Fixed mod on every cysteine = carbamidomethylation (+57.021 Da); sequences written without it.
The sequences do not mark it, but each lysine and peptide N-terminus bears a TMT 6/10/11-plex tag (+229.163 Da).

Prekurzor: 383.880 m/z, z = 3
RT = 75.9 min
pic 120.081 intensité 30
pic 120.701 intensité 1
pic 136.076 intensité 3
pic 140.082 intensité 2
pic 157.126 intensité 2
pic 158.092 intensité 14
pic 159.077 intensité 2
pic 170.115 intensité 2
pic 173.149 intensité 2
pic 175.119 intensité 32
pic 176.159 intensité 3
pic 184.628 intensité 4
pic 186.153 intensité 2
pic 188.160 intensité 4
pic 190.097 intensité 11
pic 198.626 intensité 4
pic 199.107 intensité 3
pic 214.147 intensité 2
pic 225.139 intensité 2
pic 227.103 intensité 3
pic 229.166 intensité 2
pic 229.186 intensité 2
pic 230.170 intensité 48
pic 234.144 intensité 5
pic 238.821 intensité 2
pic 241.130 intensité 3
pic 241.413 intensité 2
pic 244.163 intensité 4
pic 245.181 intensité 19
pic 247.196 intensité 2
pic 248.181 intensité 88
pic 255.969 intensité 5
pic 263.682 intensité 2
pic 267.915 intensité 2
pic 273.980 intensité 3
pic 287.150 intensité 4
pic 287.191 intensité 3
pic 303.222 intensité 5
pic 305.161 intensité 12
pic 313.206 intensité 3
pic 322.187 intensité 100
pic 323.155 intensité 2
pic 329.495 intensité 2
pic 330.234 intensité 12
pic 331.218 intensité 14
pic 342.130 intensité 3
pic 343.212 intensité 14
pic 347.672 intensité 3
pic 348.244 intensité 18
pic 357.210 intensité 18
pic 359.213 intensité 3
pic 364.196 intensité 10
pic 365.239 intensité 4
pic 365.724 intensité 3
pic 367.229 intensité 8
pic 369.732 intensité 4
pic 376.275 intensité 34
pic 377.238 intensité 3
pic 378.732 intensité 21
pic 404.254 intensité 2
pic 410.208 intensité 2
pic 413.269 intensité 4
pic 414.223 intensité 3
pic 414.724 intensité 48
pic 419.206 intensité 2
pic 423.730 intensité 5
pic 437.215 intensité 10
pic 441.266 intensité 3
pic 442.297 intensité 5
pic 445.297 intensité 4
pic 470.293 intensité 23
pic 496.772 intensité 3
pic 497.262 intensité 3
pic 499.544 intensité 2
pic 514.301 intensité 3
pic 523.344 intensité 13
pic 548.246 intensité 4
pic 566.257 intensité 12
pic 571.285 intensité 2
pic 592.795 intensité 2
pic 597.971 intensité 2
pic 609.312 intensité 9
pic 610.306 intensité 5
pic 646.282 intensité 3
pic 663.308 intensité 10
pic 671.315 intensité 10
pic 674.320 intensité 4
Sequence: TRPEDFR
ID confidence: 99%
Also possible: none found
Mods: only the fixed ones | Chemical formula: C47[13C]4H81N14[15N]O15 | Theoretical neutral mass: 1148.6141 Da | Backbone bonds with an ion: 6 of 6 | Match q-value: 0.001 | Order taken from the database: none
Fragment annotation:
- y1, 175.12
- y2, 322.19
- y3, 437.22
- y4, 566.26
- y5, 663.31
- y6++, 410.21
- b1, 331.22
- b2++, 244.16
- b4++, 357.21
- b5++, 414.72
- y1-NH3, 158.09
- y2-NH3, 305.16
- y3-H2O, 419.21
- y4-H2O, 548.25
- y5-NH3, 646.28
- y5-H2O++, 323.16
- b2-NH3, 470.29
- a1, 303.22
- int(PE-CO), 199.11
- int(PE), 227.10
- int(PED), 342.13
- imm(F), 120.08
- tag ion, 230.17

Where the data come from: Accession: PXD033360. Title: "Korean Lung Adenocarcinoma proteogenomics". Source organism: Homo sapiens. Recorded for this sample: material: lung tissue; clinical group: never-smoker lung adenocarcinoma without EGFR or ALK alteration; extract: tryptic peptides, high-pH reversed-phase fraction, global proteome; fraction: 2. The proteins were cleaved with trypsin. How were the spectra acquired? On Q Exactive, using HCD.